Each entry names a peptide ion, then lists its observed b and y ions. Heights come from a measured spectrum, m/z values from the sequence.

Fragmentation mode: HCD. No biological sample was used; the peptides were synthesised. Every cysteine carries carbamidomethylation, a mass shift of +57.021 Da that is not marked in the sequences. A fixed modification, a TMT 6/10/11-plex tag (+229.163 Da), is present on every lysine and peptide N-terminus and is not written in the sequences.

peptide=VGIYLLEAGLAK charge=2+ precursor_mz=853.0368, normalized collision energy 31
> 329.239|82 "b(1)"
> 376.276|72 "y(1)"
> 386.260|37 "b(2)"
> 447.313|64 "y(2)"
> 499.344|100 "b(3)"
> 560.397|19 "y(3)"
> 617.418|78 "y(4)"
> 662.407|75 "b(4)"
> 688.456|87 "y(5)"
> 775.492|95 "b(5)"
> 817.498|82 "y(6)"
> 888.576|73 "b(6)"
> 930.582|81 "y(7)"
> 1017.618|72 "b(7)"
> 1043.666|53 "y(8)"
> 1088.655|45 "b(8)"
> 1145.677|27 "b(9)"
> 1206.729|78 "y(9)"
> 1258.761|29 "b(10)"
> 1319.814|12 "y(10)"
> 1329.798|30 "b(11)"
> 1376.835|68 "y(11)"

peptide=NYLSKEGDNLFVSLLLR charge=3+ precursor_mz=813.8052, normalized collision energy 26
> 175.119|30 "y(1)"
> 344.213|10 "b(1)"
> 507.276|10 "b(2)"
> 532.829|10 "b(5) 2+"
> 597.350|30 "b(6) 2+"
> 683.374|100 "b(8) 2+"
> 740.396|20 "b(9) 2+"
> 796.938|40 "b(10) 2+"
> 847.540|20 "y(7)"
> 870.472|30 "b(11) 2+"
> 910.528|10 "y(14) 2+"
> 920.006|20 "b(12) 2+"
> 963.522|20 "b(13) 2+"
> 967.070|20 "y(15) 2+"
> 1020.064|20 "b(14) 2+"
> 1048.601|20 "y(16) 2+"
> 1074.667|50 "y(9)"
> 1076.606|20 "b(15) 2+"
> 1133.148|20 "b(16) 2+"
> 1246.715|10 "y(11)"

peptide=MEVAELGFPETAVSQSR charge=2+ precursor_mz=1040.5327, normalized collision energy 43
> 175.119|22 "y(1)"
> 262.151|7 "y(2)"
> 361.211|41 "b(1)"
> 390.210|4 "y(3)"
> 477.242|13 "y(4)"
> 490.253|100 "b(2)"
> 576.310|6 "y(5)"
> 589.322|42 "b(3)"
> 647.347|8 "y(6)"
> 660.359|32 "b(4)"
> 748.395|20 "y(7)"
> 789.401|45 "b(5)"
> 902.485|14 "b(6)"
> 959.507|33 "b(7)"
> 974.490|18 "y(9)"
> 1106.575|11 "b(8)"
> 1121.559|4 "y(10)"
> 1178.580|12 "y(11)"
> 1420.707|3 "y(13)"
> 1491.744|8 "y(14)"

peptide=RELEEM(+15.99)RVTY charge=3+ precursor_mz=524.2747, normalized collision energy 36
> 182.081|100 "y(1)"
> 193.639|27 "b(1) 2+"
> 258.161|49 "b(2) 2+"
> 283.129|57 "y(2)"
> 314.703|18 "b(3) 2+"
> 379.224|76 "b(4) 2+"
> 386.271|6 "b(1)"
> 443.745|75 "b(5) 2+"
> 517.263|16 "b(6) 2+"
> 538.298|41 "y(4)"
> 595.313|27 "b(7) 2+"
> 628.398|6 "b(3)"
> 685.334|10 "y(5)"
> 757.441|12 "b(4)"
> 814.376|10 "y(6)"
> 886.483|10 "b(5)"

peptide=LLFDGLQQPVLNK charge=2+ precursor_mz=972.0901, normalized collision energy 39
> 343.254|100 "b(1)"
> 376.276|49 "y(1)"
> 456.338|67 "b(2)"
> 490.319|53 "y(2)"
> 603.407|75 "b(3)"
> 613.377|1 "y(9) 2+"
> 702.471|6 "y(4)"
> 718.434|88 "b(4)"
> 775.455|42 "b(5)"
> 799.524|98 "y(5)"
> 888.539|34 "b(6)"
> 927.582|10 "y(6)"
> 1016.598|31 "b(7)"
> 1055.641|8 "y(7)"
> 1144.656|29 "b(8)"
> 1168.725|2 "y(8)"
> 1225.747|16 "y(9)"
> 1241.709|1 "b(9)"
> 1340.778|8 "b(10)"
> 1453.862|2 "b(11)"
> 1487.842|3 "y(11)"
> 1600.926|2 "y(12)"

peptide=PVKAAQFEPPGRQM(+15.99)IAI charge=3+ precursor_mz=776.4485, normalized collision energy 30
> 392.278|6 "b(3) 2+"
> 427.797|9 "b(4) 2+"
> 463.315|18 "b(5) 2+"
> 499.776|18 "y(9) 2+"
> 527.345|30 "b(6) 2+"
> 600.879|21 "b(7) 2+"
> 665.400|100 "b(8) 2+"
> 713.927|9 "b(9) 2+"
> 901.492|3 "y(8)"
> 998.545|21 "y(9)"
> 1329.793|3 "b(8)"

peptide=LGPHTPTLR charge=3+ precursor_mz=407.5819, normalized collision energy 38
> 175.119|19 "y(1)"
> 243.655|7 "y(4) 2+"
> 288.203|4 "y(2)"
> 294.179|3 "y(5) 2+"
> 317.697|11 "b(4) 2+"
> 343.254|9 "b(1)"
> 368.221|7 "b(5) 2+"
> 389.251|9 "y(3)"
> 400.276|100 "b(2)"
> 486.303|44 "y(4)"
> 497.328|20 "b(3)"
> 523.813|1 "b(8) 2+"
> 587.351|9 "y(5)"
> 634.387|3 "b(4)"
> 724.410|2 "y(6)"

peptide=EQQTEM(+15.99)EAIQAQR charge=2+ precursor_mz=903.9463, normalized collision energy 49
> 175.119|76 "y(1)"
> 303.178|12 "y(2)"
> 359.213|100 "b(1)"
> 374.215|16 "y(3)"
> 487.271|69 "b(2)"
> 502.273|8 "y(4)"
> 615.330|52 "b(3)"
> 686.394|26 "y(6)"
> 716.378|25 "b(4)"
> 815.437|11 "y(7)"
> 845.420|35 "b(5)"

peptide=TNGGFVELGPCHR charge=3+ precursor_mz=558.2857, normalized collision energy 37
> 175.119|26 "y(1)"
> 285.134|14 "y(4) 2+"
> 312.178|8 "y(2)"
> 313.645|16 "y(5) 2+"
> 331.218|3 "b(1)"
> 370.187|4 "y(6) 2+"
> 445.261|5 "b(2)"
> 472.209|9 "y(3)"
> 502.282|6 "b(3)"
> 559.304|67 "b(4)"
> 569.261|30 "y(4)"
> 626.283|70 "y(5)"
> 706.372|100 "b(5)"
> 739.367|37 "y(6)"
> 805.441|28 "b(6)"
> 868.409|31 "y(7)"
> 934.483|34 "b(7)"
> 967.478|6 "y(8)"
> 1047.567|2 "b(8)"
> 1104.589|1 "b(9)"

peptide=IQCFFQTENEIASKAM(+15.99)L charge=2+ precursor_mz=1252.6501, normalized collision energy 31
> 343.254|41 "b(1)"
> 471.313|28 "b(2)"
> 631.344|23 "b(3)"
> 707.432|12 "y(4)"
> 778.412|33 "b(4)"
> 794.464|25 "y(5)"
> 865.501|28 "y(6)"
> 925.480|39 "b(5)"
> 978.586|14 "y(7)"
> 1053.539|39 "b(6)"
> 1078.067|89 "b(14) 2+"
> 1081.527|7 "y(16) 2+"
> 1107.628|6 "y(8)"
> 1113.585|100 "b(15) 2+"
> 1154.587|23 "b(7)"
> 1187.103|44 "b(16) 2+"
> 1221.671|21 "y(9)"
> 1283.629|19 "b(8)"
> 1350.714|11 "y(10)"
> 1397.672|11 "b(9)"
> 1451.761|15 "y(11)"
> 1526.715|19 "b(10)"
> 1579.820|8 "y(12)"
> 1639.799|19 "b(11)"
> 1710.836|15 "b(12)"
> 1726.888|10 "y(13)"

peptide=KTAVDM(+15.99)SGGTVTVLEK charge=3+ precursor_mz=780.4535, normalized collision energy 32
> 376.276|50 "y(1)"
> 380.260|14 "b(3) 2+"
> 429.794|14 "b(4) 2+"
> 487.308|100 "b(5) 2+"
> 505.318|43 "y(2)"
> 560.825|14 "b(6) 2+"
> 604.341|7 "b(7) 2+"
> 618.402|64 "y(3)"
> 632.852|7 "b(8) 2+"
> 661.363|14 "b(9) 2+"
> 711.887|29 "b(10) 2+"
> 717.471|29 "y(4)"
> 761.421|14 "b(11) 2+"
> 811.945|14 "b(12) 2+"
> 818.518|64 "y(5)"
> 917.587|14 "y(6)"
> 973.608|7 "b(5)"

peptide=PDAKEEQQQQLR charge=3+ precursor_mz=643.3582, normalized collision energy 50
> 175.119|100 "y(1)"
> 288.203|15 "y(2)"
> 416.262|8 "y(3)"
> 435.776|29 "b(4) 2+"
> 442.250|97 "b(2)"
> 500.297|32 "b(5) 2+"
> 513.287|22 "b(3)"
> 544.320|16 "y(4)"
> 564.819|26 "b(6) 2+"
> 628.848|14 "b(7) 2+"
> 672.379|9 "y(5)"
> 692.877|3 "b(8) 2+"
> 743.912|3 "y(10) 2+"
> 800.437|21 "y(6)"
> 929.480|16 "y(7)"
> 1058.522|11 "y(8)"
> 1128.630|2 "b(6)"
> 1601.844|3 "y(11)"